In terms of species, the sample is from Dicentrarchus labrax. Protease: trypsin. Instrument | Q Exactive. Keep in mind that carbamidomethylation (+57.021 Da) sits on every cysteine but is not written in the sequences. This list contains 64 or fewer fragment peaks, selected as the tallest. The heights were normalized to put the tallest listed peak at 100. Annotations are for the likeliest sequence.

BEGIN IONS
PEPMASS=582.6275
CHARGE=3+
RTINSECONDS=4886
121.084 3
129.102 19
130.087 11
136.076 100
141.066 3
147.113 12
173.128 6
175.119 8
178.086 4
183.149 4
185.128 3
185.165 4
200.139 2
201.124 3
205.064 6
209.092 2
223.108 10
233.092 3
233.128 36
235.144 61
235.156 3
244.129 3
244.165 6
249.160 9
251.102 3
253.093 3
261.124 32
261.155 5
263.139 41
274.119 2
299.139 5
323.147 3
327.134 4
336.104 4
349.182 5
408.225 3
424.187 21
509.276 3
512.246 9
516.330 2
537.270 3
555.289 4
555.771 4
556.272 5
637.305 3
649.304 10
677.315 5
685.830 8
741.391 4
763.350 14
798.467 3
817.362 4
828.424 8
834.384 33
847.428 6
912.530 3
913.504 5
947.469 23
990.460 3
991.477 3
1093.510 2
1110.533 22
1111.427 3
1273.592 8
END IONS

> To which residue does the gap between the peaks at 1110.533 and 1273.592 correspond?
The difference is 163.059, which corresponds to tyrosine (Y), residue mass 163.063.

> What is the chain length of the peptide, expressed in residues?
Number of residues: 14.

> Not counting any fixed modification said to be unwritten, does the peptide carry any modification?
Negative.

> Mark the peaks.
175.119: y_1 +R
349.182: y_3 +SS
512.246: y_4 +Y
649.304: y_5 +H
763.350: y_6 +N
834.384: y_7 +A
947.469: y_8 +I
1110.533: y_9 +Y
555.771: y_9(2+)
1273.592: y_10 +Y
637.305: y_10(2+)
685.830: y_11(2+) +P
263.139: b_2 +VY
817.362: y_7-NH3
1093.510: y_9-NH3
677.315: y_11-NH3(2+)
235.144: a_2
185.128: internal-IA
223.108: internal-YS-CO
233.092: internal-YS-H2O
233.128: internal-PY-CO
251.102: internal-YS
261.124: internal-PY
299.139: internal-YY-CO
323.147: internal-ANH
327.134: internal-YY
424.187: internal-PYY
537.270: internal-YIPY
136.076: immonium Y
556.272: y_9(2+) M+1

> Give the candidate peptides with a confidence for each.
VYIPYYIANHYSSR
Match confidence: confident, 99%